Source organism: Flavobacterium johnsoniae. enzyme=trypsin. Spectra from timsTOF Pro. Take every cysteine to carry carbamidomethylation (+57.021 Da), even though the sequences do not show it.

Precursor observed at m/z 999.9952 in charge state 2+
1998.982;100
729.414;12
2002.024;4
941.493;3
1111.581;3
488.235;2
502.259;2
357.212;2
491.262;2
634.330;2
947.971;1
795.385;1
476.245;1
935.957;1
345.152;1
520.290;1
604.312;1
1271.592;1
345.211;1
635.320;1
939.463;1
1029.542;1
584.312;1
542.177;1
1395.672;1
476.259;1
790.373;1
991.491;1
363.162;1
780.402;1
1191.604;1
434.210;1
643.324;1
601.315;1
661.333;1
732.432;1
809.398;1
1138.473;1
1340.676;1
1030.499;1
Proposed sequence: GASFIAGGFYSPDPEDLKK [high]
Modified residues: none
Elemental formula: C92H135N21O29
Explained intensity: 77%
Protein's organism: Flavobacterium johnsoniae
Residues whose order the peaks leave open: G1-A2, S3-F4, A6-G7, Y10-S11, P12-D13, P14-K19
Labelled peaks: y6 = 729.414 | y8 = 941.493 | y10 = 1191.604 | y12 = 1395.672 | y17(2+) = 935.957 | b4 = 363.162 | b5 = 476.245 | b7 = 604.312 | b8 = 661.333 | b4-18 = 345.152 | b8-18 = 643.324 | b9-18 = 790.373 | prec-17(2+) = 991.491 | prec = 1998.982